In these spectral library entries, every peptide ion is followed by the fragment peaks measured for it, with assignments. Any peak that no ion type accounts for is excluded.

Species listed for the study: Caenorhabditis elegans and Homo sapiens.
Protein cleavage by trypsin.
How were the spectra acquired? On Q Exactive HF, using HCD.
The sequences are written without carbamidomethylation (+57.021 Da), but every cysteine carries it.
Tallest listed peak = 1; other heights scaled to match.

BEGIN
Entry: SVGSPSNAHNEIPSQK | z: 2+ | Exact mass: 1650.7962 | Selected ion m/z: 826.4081
129.102  0.11 y1-H2O
130.086  0.05 y1-NH3
147.113  0.13 y1
159.113  0.23 a2
187.108  0.17 b2
244.129  0.06 b3
258.145  0.09 y2-NH3
275.172  0.06 y2
313.151  0.09 b4-H2O
331.160  0.06 b4
340.187  1.00 int(EIP)
362.204  0.07 y3
426.237  0.07 int(IPSQ)
441.248  0.07 y4-H2O
454.230  0.14 int(NEIP)
459.257  0.54 y4
661.331  0.19 y12²⁺
733.352  0.05 y14²⁺
952.482  0.05 y8
1080.474  0.10 b11
1193.554  0.13 b12
1321.653  0.08 y12
END
Assignment confidence: 0.99

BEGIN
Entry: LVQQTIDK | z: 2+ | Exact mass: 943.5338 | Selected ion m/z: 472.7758
72.082  0.38 immonium V
74.061  0.08 immonium T
84.045  0.23 immonium Q-NH3
84.082  0.24 immonium K-NH3
86.097  1.00 immonium L/I
101.072  0.18 immonium Q
129.103  0.34 y1-H2O
130.086  0.24 y1-NH3
147.113  0.40 y1
185.165  0.71 a2
213.159  0.12 b2
228.134  0.08 int(VQ)
257.125  0.07 int(QQ)
262.139  0.18 y2
375.225  0.07 y3
476.272  0.09 y4
714.379  0.07 y6-H2O
715.362  0.15 y6-NH3
732.389  0.10 y6
END
Assignment confidence: 0.99

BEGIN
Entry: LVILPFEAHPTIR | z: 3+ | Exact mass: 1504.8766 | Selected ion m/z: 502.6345
110.072  0.12 immonium H
120.081  0.52 immonium F
175.119  0.16 y1
185.165  1.00 a2
199.180  0.29 int(IL-CO)
213.160  0.63 b2
217.134  0.40 int(PF-CO)
227.175  0.11 int(IL)
245.129  0.23 int(PF)
326.243  0.10 b3
374.171  0.17 int(PFE)
445.208  0.11 int(PFEA)
485.760  0.19 y8²⁺
534.286  0.57 y9²⁺
582.265  0.10 int(PFEAH)
623.363  0.23 y5
694.402  0.26 y6
823.445  0.30 y7
970.509  0.20 y8
1067.565  0.24 y9
END
Assignment confidence: 0.99

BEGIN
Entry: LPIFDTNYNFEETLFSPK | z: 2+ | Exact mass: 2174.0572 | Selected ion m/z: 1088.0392
183.150  0.79 a2
211.144  1.00 b2
215.140  0.07 int(TL)
226.156  0.11 y2-H2O
244.166  0.52 y2
261.158  0.10 int(IF)
262.119  0.21 int(NF)
278.115  0.06 int(NY)
324.227  0.20 b3
331.198  0.39 y3
358.212  0.18 int(PIF)
443.301  0.07 a4
471.297  0.09 b4
473.241  0.31 int(PIFD)
478.266  0.16 y4
586.321  0.09 b5
591.353  0.12 y5
692.404  0.16 y6
801.408  0.06 b7
821.440  0.09 y7
950.483  0.10 y8
1079.515  0.06 precursor-NH3²⁺
1097.563  0.11 y9
1211.589  0.16 y10
1374.646  0.14 y11
1488.724  0.11 y12
1589.759  0.13 y13
1704.788  0.17 y14
1851.840  0.13 y15
END
Assignment confidence: 0.99

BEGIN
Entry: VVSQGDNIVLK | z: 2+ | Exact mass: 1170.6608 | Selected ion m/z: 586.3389
84.081  0.11 immonium K-NH3
86.097  0.94 immonium L/I
101.071  0.08 immonium Q
129.103  0.20 y1-H2O
130.086  0.14 y1-NH3
147.113  0.30 y1
171.149  1.00 a2
199.144  0.34 b2
216.098  0.13 int(SQ)
228.134  0.08 int(NI)
260.197  0.11 y2
359.264  0.10 y3
400.182  0.07 int(GDNI)
758.443  0.20 y7
869.476  0.05 y8-NH3
973.533  0.27 y9
END
Assignment confidence: 0.99